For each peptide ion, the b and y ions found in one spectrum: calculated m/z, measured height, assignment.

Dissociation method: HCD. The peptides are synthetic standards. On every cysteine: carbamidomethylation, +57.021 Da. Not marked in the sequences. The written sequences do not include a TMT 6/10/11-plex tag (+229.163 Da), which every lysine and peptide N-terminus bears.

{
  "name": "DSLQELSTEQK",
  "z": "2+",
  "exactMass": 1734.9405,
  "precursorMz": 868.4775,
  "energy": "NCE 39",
  "mz_array": [345.197,376.276,432.229,504.334,545.313,633.377,673.372,734.425,802.414,821.457,915.498,934.541,1002.531,1063.583,1103.578,1191.642,1232.621,1304.726,1360.679,1391.758],
  "intensity_array": [1.000,0.780,0.940,0.710,0.670,0.300,0.750,0.320,1.000,0.600,0.440,0.320,0.180,0.220,0.060,0.130,0.150,0.060,0.090,0.120],
  "ion": ["b1+","y1+","b2+","y2+","b3+","y3+","b4+","y4+","b5+","y5+","b6+","y6+","b7+","y7+","b8+","y8+","b9+","y9+","b10+","y10+"]
}

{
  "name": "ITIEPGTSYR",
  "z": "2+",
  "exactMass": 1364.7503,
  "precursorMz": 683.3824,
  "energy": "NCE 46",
  "mz_array": [175.119,338.182,343.254,425.214,444.302,526.262,557.386,583.283,680.336,686.429,809.379,840.503,922.463,1023.511],
  "intensity_array": [0.880,0.130,0.640,0.100,1.000,0.040,0.460,0.070,0.890,0.560,0.030,0.060,0.050,0.110],
  "ion": ["y1+","y2+","b1+","y3+","b2+","y4+","b3+","y5+","y6+","b4+","y7+","b6+","y8+","y9+"]
}

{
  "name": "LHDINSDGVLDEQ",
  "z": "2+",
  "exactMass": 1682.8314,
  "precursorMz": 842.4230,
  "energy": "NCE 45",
  "mz_array": [147.076,276.119,343.254,455.253,480.313,512.767,541.277,595.340,708.424,822.467,909.499,1024.526,1081.548],
  "intensity_array": [0.330,0.010,0.520,0.040,0.270,0.060,0.030,1.000,0.110,0.080,0.010,0.060,0.040],
  "ion": ["y1+","y2+","b1+","b6++","b2+","b7++","b8++","b3+","b4+","b5+","b6+","b7+","b8+"]
}

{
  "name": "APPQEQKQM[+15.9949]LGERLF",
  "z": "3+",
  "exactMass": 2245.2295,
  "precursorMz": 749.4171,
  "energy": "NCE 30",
  "mz_array": [166.086,279.170,301.207,398.260,435.271,619.369,621.336,623.371,683.398,683.889,734.420,747.919,752.414,756.916,813.458,841.969,876.469,906.490,924.996,973.522,1009.514],
  "intensity_array": [0.030,0.040,1.000,0.050,0.130,0.190,0.070,0.050,0.150,0.090,0.060,0.180,0.130,0.100,0.080,0.020,0.020,0.100,0.060,0.510,0.080],
  "ion": ["y1+","y2+","b1+","b2+","y3+","b7++","y5+","b4+","b8++","y9++","y6+","y10++","b5+","b9++","b10++","b11++","y12++","b12++","y13++","y14++","y8+"]
}

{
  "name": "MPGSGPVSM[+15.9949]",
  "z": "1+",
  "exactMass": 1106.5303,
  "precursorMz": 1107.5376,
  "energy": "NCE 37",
  "mz_array": [166.053,253.085,361.211,449.206,458.263,506.228,515.285,602.317,659.338,747.334,756.391,855.460,942.492],
  "intensity_array": [0.030,0.140,1.000,0.060,0.070,0.030,0.170,0.260,0.320,0.060,0.040,0.110,0.080],
  "ion": ["y1+","y2+","b1+","y4+","b2+","y5+","b3+","b4+","b5+","y8+","b6+","b7+","b8+"]
}

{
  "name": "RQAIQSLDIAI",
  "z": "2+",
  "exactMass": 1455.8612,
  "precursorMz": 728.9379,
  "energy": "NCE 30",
  "mz_array": [132.102,203.139,413.758,457.274,513.817,514.330,571.330,627.872,663.391,698.451,826.510,1141.653,1254.737],
  "intensity_array": [0.010,0.040,0.030,0.030,0.040,0.020,1.000,0.340,0.380,0.020,0.010,0.050,0.010],
  "ion": ["y1+","y2+","b5++","b6++","b7++","b2+","b8++","b9++","b10++","b4+","b5+","b8+","b9+"]
}

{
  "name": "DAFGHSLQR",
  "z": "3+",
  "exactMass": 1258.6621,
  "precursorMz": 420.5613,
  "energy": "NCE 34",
  "mz_array": [175.119,303.178,320.680,345.197,349.191,379.195,416.234,422.711,458.243,479.253,503.294,543.282,563.303,620.324,640.353,697.374,844.442],
  "intensity_array": [0.221,0.095,0.200,0.232,0.053,0.126,0.495,0.126,0.021,0.011,1.000,0.021,0.316,0.874,0.084,0.095,0.011],
  "ion": ["y1+","y2+","y5++","b1+","y6++","b5++","b2+","b6++","y8++","b7++","y4+","b8++","b3+","b4+","y5+","y6+","y7+"]
}

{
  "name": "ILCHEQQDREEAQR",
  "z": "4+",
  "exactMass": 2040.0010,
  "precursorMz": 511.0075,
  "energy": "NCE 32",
  "mz_array": [175.119,303.178,343.254,374.215,377.218,394.704,441.739,452.218,456.338,470.577,475.887,503.257,505.768,513.591,516.247,529.231,556.605,566.925,569.797,580.276,616.369,622.970,627.311,632.300,644.797,713.327,753.428,793.342,834.404,849.884,869.923,882.471],
  "intensity_array": [0.100,0.020,0.130,0.090,0.230,0.210,0.260,0.050,0.280,0.030,0.250,0.070,0.100,0.020,0.160,0.050,0.060,0.050,0.040,0.710,0.490,0.040,0.090,0.060,1.000,0.330,0.050,0.070,0.020,0.040,0.020,0.010],
  "ion": ["y1+","y2+","b1+","y3+","b4++","y6++","b5++","y7++","b2+","b9+++","y11+++","y4+","b6++","b10+++","y8++","y12+++","b11+++","y13+++","b7++","y9++","b3+","b13+++","b8++","y5+","y10++","y11++","b4+","y12++","b11++","y13++","b12++","b5+"]
}

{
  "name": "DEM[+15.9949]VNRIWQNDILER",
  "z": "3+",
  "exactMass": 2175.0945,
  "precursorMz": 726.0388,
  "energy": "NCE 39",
  "mz_array": [175.119,304.162,345.197,417.246,474.240,495.747,530.330,552.289,621.275,645.357,671.865,709.358,728.886,759.400,778.421,823.893,887.458,1073.537,1186.621],
  "intensity_array": [1.000,0.085,0.277,0.096,0.245,0.053,0.713,0.011,0.074,0.117,0.021,0.021,0.032,0.170,0.085,0.170,0.128,0.213,0.085],
  "ion": ["y1+","y2+","b1+","y3+","b2+","b6++","y4+","b7++","b3+","y5+","y10++","b9++","y11++","y6+","y12++","b11++","y7+","y8+","y9+"]
}